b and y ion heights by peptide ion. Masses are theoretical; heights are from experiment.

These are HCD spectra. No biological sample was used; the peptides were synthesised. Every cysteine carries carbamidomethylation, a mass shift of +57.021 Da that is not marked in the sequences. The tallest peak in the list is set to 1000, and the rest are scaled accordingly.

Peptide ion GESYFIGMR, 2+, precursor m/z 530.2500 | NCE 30
(175.119,110) y1
(187.071,450) b2
(274.103,180) b3
(306.159,50) y2
(312.170,20) y5²⁺
(363.181,530) y3
(393.702,20) y6²⁺
(437.167,20) b4
(476.265,550) y4
(623.333,1000) y5
(786.397,350) y6
(873.429,760) y7

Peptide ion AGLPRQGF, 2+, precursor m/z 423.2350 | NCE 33
(129.066,30) b2
(166.086,90) y1
(223.108,10) y2
(242.150,20) b3
(302.664,110) y5²⁺
(495.304,10) b5
(507.267,60) y4
(604.320,1000) y5
(680.384,20) b7
(717.404,40) y6
(774.426,90) y7

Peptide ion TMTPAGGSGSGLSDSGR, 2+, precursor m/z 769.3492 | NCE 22
(233.095,82) b2
(319.172,20) y3
(334.143,102) b3
(502.233,20) b5
(521.231,31) y5
(559.254,10) b6
(602.781,1000) y14²⁺
(653.305,479) y15²⁺
(691.337,20) y7
(760.329,337) b9
(778.369,10) y8
(835.390,41) y9
(922.422,31) y10
(979.444,41) y11
(1036.465,71) y12
(1107.503,20) y13
(1204.555,245) y14
(1305.603,51) y15

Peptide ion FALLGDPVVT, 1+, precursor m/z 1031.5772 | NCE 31
(219.113,580) b2
(219.134,210) y2
(332.197,1000) b3
(415.255,940) y4
(445.281,180) b4
(617.329,460) b6
(700.388,190) y7
(813.451,390) b8
(912.519,180) b9

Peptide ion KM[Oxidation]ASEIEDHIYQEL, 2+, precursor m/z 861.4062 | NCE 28
(132.102,120) y1
(261.145,50) y2
(276.138,120) b2
(389.203,210) y3
(529.235,650) b9²⁺
(552.266,200) y4
(563.249,90) b5
(585.777,390) b10²⁺
(667.308,320) b11²⁺
(676.333,220) b6
(731.338,680) b12²⁺
(795.859,1000) b13²⁺
(802.409,140) y6
(805.376,180) b7
(920.403,180) b8
(1046.479,100) y8
(1057.462,190) b9
(1159.563,80) y9
(1170.546,240) b10
(1288.606,80) y10
(1333.609,120) b11

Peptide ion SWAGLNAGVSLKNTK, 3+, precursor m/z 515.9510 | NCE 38
(147.113,230) y1
(248.160,170) y2
(274.119,1000) b2
(345.711,80) y6²⁺
(362.203,570) y3
(395.245,30) y7²⁺
(402.177,30) b4
(423.756,110) y8²⁺
(459.274,150) y9²⁺
(490.298,450) y4
(516.296,190) y10²⁺
(572.838,30) y11²⁺
(592.825,30) b12²⁺
(601.349,70) y12²⁺
(603.382,230) y5
(636.867,60) y13²⁺
(690.414,780) y6
(789.483,180) y7
(846.504,710) y8
(917.541,340) y9
(1031.584,180) y10

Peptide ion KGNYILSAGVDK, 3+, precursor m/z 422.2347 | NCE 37
(147.113,470) y1
(186.124,50) b2
(245.137,10) y5²⁺
(262.140,1000) y2
(300.167,230) b3
(361.208,130) y3
(418.230,530) y4
(463.230,720) b4
(489.267,340) y5
(576.299,920) y6
(689.398,250) b6

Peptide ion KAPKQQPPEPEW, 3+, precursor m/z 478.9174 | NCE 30
(200.139,10) b2
(205.097,1000) y1
(297.192,290) b3
(334.140,20) y2
(389.732,110) b7²⁺
(431.193,120) y3
(438.259,100) b8²⁺
(502.780,800) b9²⁺
(551.306,200) b10²⁺
(615.828,560) b11²⁺
(778.457,130) b7
(875.510,20) b8
(1004.552,180) b9

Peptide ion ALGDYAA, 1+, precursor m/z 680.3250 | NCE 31
(161.092,70) y2
(185.128,440) b2
(242.150,110) b3
(324.155,290) y3
(357.177,950) b4
(496.204,80) y5
(520.240,1000) b5
(591.277,790) b6
(609.288,50) y6

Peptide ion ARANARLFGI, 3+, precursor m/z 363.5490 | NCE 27
(132.102,120) y1
(189.123,70) y2
(228.146,10) b2
(299.183,20) b3
(320.686,330) b6²⁺
(377.228,130) b7²⁺
(413.226,20) b4
(450.762,190) b8²⁺
(479.272,1000) b9²⁺
(484.263,30) b5

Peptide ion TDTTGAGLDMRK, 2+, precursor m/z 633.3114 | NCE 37
(147.113,40) y1
(217.082,780) b2
(303.214,70) y2
(318.130,140) b3
(360.197,60) y6²⁺
(395.716,40) y7²⁺
(424.226,100) y8²⁺
(434.254,930) y3
(474.750,110) y9²⁺
(525.274,70) y10²⁺
(549.281,190) y4
(582.788,20) y11²⁺
(662.365,150) y5
(719.387,790) y6
(790.424,370) y7
(847.445,1000) y8
(948.493,440) y9
(1049.541,220) y10
(1164.568,40) y11